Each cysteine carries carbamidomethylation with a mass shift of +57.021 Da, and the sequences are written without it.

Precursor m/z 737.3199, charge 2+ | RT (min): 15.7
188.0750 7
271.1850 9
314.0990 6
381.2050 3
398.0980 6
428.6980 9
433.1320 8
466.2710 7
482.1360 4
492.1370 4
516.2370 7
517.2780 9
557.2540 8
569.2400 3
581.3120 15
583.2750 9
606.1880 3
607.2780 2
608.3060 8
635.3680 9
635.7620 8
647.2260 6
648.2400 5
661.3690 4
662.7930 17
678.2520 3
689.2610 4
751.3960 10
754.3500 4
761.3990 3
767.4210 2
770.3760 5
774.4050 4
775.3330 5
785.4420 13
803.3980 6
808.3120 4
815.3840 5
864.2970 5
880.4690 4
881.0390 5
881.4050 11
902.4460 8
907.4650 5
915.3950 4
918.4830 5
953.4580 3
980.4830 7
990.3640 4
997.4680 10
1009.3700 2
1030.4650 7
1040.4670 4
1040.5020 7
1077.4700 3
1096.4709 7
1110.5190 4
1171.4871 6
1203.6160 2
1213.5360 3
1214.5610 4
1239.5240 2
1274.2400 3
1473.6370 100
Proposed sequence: METDDMGLDRYK, 90%
Mods: none
Chemical formula: C60H96N16O23S2
Theoretical neutral mass: 1472.6276 Da
Precursor mass error: -1.6 ppm
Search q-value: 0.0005
Peak labels:
ion	m/z
y11-H2O++	662.7930
y4	581.3120
y6	751.3960
y8	997.4680
y3	466.2710
b9-H2O	990.3640
y10	1213.5360
y10++	607.2780

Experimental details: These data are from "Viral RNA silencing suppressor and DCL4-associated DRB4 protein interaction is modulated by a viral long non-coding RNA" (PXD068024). In terms of species, the sample is from Nicotiana benthamiana. Recorded for this sample: material: leaf; treatment: TurboID-EYFP-p14 (bait); extract: streptavidin enrichment of biotinylated proteins; dose: 200 µM biotin; time: 40 h post-infiltration plus 6 h biotin; method: timsTOF Pro 2, DDA. The sample was digested using trypsin.